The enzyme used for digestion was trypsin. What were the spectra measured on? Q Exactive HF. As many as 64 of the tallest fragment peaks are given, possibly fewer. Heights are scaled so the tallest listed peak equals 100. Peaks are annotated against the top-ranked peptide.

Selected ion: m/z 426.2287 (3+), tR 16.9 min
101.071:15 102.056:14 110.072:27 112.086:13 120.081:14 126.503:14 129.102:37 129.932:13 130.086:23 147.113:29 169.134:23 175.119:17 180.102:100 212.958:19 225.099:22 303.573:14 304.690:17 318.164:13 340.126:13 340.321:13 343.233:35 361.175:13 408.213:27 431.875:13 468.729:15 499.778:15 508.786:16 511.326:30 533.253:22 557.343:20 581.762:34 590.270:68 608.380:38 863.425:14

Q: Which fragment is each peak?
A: {"147.113": "y1", "343.233": "y3", "511.326": "y5", "608.380": "y6", "304.690": "y6 2+", "508.786": "y10 2+", "863.425": "b8", "129.102": "y1-H2O", "130.086": "y1-NH3", "499.778": "y10-H2O 2+", "110.072": "immonium H"}

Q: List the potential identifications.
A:
1) LM(ox)PSHSPPAPVK, firm, 99%

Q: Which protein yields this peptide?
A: Chromosome 23 C6orf136 homolog (C23H6orf136, A0AAA9U016), residues 370 to 381.

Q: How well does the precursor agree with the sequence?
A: Error in ppm: -0.2 (calculated m/z 426.2288).

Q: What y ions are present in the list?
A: y1, y3, y5, y6 and y10.

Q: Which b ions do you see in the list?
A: b8.